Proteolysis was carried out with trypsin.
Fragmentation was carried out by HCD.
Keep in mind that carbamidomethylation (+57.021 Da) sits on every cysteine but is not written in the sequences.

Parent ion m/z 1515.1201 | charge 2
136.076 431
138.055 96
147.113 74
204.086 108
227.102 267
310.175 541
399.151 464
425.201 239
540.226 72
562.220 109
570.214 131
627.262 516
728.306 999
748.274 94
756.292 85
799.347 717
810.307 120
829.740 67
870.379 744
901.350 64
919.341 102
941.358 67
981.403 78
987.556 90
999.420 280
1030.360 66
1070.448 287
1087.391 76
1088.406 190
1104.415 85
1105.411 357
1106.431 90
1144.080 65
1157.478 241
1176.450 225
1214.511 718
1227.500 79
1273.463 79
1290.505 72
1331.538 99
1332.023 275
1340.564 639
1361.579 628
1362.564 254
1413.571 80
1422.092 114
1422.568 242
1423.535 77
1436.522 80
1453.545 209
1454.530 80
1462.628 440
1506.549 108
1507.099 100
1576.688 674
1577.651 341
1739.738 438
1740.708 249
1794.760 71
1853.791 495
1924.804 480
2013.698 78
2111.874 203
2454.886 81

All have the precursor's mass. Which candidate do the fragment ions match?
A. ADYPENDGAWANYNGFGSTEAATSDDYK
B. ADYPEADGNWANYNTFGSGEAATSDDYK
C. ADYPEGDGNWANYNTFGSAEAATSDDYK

Answer: C
b and y ions that find a matching peak: 12 for A, 12 for B and 27 for C.

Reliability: 99%
Peak labels: 136.076 = immonium Y, 147.113 = y1, 227.102 = internal PE, 310.175 = y2, 399.151 = internal PEGD, 425.201 = y3, 540.226 = y4, 570.214 = internal PEGDGN, 627.262 = y5, 728.306 = y6, 748.274 = b7, 799.347 = y7, 870.379 = y8, 919.341 = b9, 981.403 = y9-H2O, 999.420 = y9, 1070.448 = y10, 1087.391 = b10-H2O, 1088.406 = b10-NH3, 1105.411 = b10, 1157.478 = y11, 1176.450 = b11, 1214.511 = y12, 1227.500 = y23^2, 1273.463 = b12-NH3, 1290.505 = b12, 1331.538 = y25-H2O^2, 1332.023 = y25-NH3^2, 1340.564 = y25^2, 1361.579 = y13, 1413.571 = y26-NH3^2, 1422.092 = y26^2, 1436.522 = b13-NH3, 1453.545 = b13, 1462.628 = y14, 1576.688 = y15, 1739.738 = y16, 1853.791 = y17, 1924.804 = y18